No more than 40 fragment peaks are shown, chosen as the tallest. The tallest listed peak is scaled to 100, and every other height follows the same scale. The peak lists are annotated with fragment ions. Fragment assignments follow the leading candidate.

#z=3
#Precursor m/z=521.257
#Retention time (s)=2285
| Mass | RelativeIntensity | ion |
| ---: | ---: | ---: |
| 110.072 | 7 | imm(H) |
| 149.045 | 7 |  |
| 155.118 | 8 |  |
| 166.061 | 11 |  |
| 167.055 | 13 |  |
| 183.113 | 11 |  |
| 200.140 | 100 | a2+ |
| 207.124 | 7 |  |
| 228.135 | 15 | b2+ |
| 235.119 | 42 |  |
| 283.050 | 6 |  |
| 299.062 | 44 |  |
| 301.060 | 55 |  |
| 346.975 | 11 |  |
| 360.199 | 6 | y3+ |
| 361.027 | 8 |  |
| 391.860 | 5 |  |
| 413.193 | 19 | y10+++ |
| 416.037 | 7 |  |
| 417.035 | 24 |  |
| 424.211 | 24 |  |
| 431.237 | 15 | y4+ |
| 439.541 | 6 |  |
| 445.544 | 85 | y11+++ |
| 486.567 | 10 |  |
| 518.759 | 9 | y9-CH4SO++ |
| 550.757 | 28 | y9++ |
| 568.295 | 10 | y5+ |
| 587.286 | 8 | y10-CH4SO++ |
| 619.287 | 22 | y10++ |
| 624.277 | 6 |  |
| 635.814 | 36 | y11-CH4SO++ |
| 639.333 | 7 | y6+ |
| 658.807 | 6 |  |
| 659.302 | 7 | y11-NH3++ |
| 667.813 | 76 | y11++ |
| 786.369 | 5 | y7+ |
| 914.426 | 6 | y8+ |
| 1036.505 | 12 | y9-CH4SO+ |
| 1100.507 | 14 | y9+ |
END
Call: NIPHWQM(ox)AHAQGR, probability 99%
Elemental formula: C67H100N24O18S
Explained intensity: 61%
Backbone bonds with an ion: 9 of 12

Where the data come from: The sample analysed here came from Homo sapiens. Fragmentation used: HCD.